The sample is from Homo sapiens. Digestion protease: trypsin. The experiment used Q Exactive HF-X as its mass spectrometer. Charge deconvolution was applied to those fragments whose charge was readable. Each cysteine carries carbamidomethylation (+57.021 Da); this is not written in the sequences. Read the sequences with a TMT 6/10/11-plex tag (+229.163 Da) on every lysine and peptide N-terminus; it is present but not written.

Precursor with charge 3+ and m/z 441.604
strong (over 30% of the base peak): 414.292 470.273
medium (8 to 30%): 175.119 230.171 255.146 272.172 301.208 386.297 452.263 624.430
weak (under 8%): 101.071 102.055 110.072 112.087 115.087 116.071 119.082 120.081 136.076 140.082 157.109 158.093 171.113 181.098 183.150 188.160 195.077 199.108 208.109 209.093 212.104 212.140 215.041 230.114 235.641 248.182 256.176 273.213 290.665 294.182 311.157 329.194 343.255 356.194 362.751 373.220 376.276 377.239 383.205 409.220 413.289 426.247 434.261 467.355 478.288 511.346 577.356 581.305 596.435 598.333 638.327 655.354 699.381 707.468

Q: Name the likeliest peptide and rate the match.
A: ALPITQPTPR (almost certain, 99%)

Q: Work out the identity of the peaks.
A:
- b2, 414.29
- y4, 470.27
- b1, 301.21
- y2-NH3, 255.15
- cleaved tag, 230.17
- y1, 175.12
- y2, 272.17
- b4, 624.43
- a2, 386.30
- y4-H2O, 452.26
- Imm-Q, 101.07
- b3, 511.35
- a1, 273.21
- y6, 699.38
- a4, 596.44
- y5-NH3, 581.31
- int PT-H2O, 181.10
- int TQ, 230.11
- y3, 373.22
- y1-NH3, 158.09
- int PT-CO, 171.11
- b5-H2O, 707.47
- y5, 598.33
- y4++, 235.64
- int PT, 199.11
- y5-H2O++, 290.67
- Imm-R-NH3, 112.09
- y3-NH3, 356.19
- int TQ-H2O, 212.10
- y1-H2O, 157.11